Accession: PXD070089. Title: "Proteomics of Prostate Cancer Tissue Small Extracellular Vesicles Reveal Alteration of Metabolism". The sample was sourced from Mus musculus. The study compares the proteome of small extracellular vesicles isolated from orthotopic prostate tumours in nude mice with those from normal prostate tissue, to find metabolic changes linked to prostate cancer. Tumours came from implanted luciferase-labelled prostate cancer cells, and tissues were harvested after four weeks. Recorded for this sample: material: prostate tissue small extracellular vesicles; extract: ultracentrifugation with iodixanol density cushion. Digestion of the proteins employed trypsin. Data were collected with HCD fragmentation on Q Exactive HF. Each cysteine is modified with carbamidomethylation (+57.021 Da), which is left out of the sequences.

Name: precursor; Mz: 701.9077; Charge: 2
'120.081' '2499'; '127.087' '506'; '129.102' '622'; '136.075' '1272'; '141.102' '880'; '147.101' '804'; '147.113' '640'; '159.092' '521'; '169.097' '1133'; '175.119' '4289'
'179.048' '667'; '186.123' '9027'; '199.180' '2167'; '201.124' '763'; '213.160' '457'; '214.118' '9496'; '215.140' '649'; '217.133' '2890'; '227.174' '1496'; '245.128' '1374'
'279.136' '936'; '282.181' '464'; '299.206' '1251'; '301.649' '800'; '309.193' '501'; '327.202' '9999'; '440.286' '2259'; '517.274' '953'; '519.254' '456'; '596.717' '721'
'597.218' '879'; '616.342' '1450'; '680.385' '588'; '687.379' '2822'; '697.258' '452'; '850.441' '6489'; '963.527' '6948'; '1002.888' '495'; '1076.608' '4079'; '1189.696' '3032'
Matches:
#1 NVLIIYAVNVER - 99%
Modifications: none
Elemental formula: C64H107N17O18
Monoisotopic mass: 1401.7980 Da
Backbone bonds with an ion: 8 of 11
From protein: Protein-glutamine gamma-glutamyltransferase 4 (Tgm4, Q8BZH1)
Species: Mus musculus
Peak identities: 175.119 = y1; 517.274 = y4; 616.342 = y5; 687.379 = y6; 850.441 = y7; 963.527 = y8; 1076.608 = y9; 1189.696 = y10; 214.118 = b2; 327.202 = b3; 440.286 = b4; 309.193 = b3-H2O; 186.123 = a2; 299.206 = a3; 199.180 = internal LI-CO; 213.160 = internal VL; 227.174 = internal LI; 136.075 = imm(Y)